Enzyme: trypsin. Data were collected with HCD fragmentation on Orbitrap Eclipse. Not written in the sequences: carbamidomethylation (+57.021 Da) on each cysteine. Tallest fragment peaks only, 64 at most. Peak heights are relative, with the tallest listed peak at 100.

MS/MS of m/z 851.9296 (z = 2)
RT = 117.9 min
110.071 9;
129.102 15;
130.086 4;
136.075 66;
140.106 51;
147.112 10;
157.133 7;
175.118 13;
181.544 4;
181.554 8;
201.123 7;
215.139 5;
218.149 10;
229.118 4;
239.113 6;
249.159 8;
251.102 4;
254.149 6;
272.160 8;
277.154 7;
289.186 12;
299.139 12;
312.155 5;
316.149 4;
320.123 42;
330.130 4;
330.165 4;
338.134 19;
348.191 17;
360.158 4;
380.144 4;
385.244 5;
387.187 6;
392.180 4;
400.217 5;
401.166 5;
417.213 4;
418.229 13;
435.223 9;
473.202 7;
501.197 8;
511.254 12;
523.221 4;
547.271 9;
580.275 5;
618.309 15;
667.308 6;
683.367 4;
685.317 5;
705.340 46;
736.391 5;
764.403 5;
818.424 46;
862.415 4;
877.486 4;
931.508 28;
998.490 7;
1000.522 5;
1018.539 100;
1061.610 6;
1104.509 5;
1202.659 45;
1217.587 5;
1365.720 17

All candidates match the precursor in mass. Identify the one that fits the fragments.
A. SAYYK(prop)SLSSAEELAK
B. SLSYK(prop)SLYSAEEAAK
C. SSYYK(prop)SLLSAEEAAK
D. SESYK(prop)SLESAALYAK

Chosen: C (SSYYK(prop)SLLSAEEAAK).

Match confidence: probable
Marked peaks: 129.10 y1-H2O, 130.09 y1-NH3, 136.08 immonium Y, 147.11 y1, 201.12 y2-NH3, 218.15 y2, 251.10 internal SY, 272.16 y3-NH3, 289.19 y3, 320.12 b3-H2O, 330.13 internal AEE, 338.13 b3, 348.19 internal YK(prop), 385.24 internal K(prop)SL, 400.22 y4-H2O, 401.17 internal AEEA, 417.21 internal YK(prop)S-H2O, 418.23 y4, 435.22 internal YK(prop)S, 473.20 a4, 501.20 b4, 511.25 internal YYK(prop), 547.27 y5, 618.31 y6, 667.31 b5-H2O, 683.37 y12++, 685.32 b5, 705.34 y7, 818.42 y8, 931.51 y9, 1000.52 y10-H2O, 1018.54 y10, 1202.66 y11, 1365.72 y12